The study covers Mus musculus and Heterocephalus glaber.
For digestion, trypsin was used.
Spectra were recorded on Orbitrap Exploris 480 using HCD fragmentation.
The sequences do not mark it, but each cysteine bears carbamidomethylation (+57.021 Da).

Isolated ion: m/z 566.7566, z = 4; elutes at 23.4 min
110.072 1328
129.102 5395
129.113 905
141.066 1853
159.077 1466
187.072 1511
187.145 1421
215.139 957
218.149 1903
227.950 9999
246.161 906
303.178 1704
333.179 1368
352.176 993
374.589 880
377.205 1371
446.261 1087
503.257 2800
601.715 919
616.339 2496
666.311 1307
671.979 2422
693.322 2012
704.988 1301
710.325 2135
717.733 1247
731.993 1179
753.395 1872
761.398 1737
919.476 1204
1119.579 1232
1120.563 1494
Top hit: ADSYDRGDLENQM(ox)HIAEQR (confidence 0.90)
PTMs: oxidation on M13; Theoretical neutral mass: 2262.9924 Da; Mass error: +2.2 ppm; Intensity explained: 29%; Stretches of unproven order: A1-D2, S3-M13, A16-E17, Q18-R19
Fragment assignments:
110.07: imm H
129.11: imm R
159.08: a2
187.07: b2
303.18: y2
377.21: y6(2+)
503.26: y4
616.34: y5
693.32: y17(3+)
753.40: y6